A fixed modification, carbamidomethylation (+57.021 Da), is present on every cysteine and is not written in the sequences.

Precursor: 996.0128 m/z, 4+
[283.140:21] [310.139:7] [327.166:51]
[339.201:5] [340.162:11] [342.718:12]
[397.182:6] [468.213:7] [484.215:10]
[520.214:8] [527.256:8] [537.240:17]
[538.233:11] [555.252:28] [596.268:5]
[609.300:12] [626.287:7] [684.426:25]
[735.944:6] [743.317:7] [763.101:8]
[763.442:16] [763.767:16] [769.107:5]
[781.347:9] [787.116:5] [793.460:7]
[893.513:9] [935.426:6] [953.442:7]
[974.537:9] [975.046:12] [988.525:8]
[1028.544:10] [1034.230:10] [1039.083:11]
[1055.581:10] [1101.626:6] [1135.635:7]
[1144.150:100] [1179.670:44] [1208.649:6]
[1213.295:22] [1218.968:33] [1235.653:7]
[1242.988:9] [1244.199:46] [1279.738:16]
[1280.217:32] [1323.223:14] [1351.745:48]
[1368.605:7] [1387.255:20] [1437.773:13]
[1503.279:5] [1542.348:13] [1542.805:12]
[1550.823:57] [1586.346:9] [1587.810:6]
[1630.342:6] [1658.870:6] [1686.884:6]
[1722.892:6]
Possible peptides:
1. (ac)-AAAAPNAGGSAPETAGSAEAPLQYSLLLQYLVGDKRQPR	high, 90%
Elemental formula: C174H278N50O57
Calculated monoisotopic mass: 3980.0392 Da
Error: -4.3 ppm
Explained intensity: 64%
Source protein: Mitochondrial import inner membrane translocase subunit Tim22 (TIMM22, Q9Y584)
Ions assigned:
* 684.426 = y5
* 342.718 = y5(2+)
* 793.460 = y13(2+)
* 893.513 = y15(2+)
* 975.046 = y16(2+)
* 1039.083 = y17(2+)
* 1144.150 = y19(2+)
* 763.101 = y19(3+)
* 1179.670 = y20(2+)
* 1244.199 = y21(2+)
* 1323.223 = y23(2+)
* 1351.745 = y24(2+)
* 1387.255 = y25(2+)
* 1437.773 = y26(2+)
* 1550.823 = y28(2+)
* 1034.230 = y28(3+)
* 1586.346 = y29(2+)
* 1686.884 = y32(2+)
* 1218.968 = y35(3+)
* 327.166 = b4
* 609.300 = b7
* 1135.635 = y19-NH3(2+)
* 283.140 = internal-APN
* 339.201 = internal-PLQ
* 340.162 = internal-PNAG
* 397.182 = internal-PNAGG
* 484.215 = internal-PNAGGS
* 763.442 = y19(3+) 13C

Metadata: Species listed for the study: Homo sapiens and Mus musculus. The protease here was trypsin. The mass spectrometer used for acquisition was Q Exactive.